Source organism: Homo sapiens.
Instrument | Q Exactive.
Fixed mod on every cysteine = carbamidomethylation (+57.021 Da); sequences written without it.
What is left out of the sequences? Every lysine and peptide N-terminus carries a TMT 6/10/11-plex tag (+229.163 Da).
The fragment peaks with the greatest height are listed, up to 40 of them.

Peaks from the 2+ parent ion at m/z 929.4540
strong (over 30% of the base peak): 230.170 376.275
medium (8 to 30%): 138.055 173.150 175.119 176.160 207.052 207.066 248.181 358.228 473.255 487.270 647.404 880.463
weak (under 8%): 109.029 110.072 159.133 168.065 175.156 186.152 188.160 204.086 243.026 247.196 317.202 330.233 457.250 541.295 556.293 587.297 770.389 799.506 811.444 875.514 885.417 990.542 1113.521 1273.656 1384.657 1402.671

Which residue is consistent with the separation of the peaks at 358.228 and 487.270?
gap=129.042; residue=glutamate (E); residue mass=129.043

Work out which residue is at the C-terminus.
Lysine, written K.

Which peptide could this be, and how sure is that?
QES[+79.9663]VDDLDRDK, probability 99%

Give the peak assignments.
376.275 is y1 | 647.404 is y3 | 875.514 is y5 | 990.542 is y6 | 358.228 is b1 | 487.270 is b2 | 1273.656 is y9-H3PO4 | 556.293 is b3-H3PO4 | 770.389 is b5-H3PO4 | 885.417 is b6-H3PO4 | 1113.521 is b8-H3PO4 | 1384.657 is b10-H3PO4 | 330.233 is a1 | 880.463 is parent-H3PO4++ | 230.170 is tag ion

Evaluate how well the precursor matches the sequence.
Theoretical m/z = 929.4534, thus error = +0.6 ppm.

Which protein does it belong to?
Microtubule-associated serine/threonine-protein kinase 4 (MAST4, O15021), residues 1521 to 1531.

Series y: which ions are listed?
y1, y3, y5 and y6.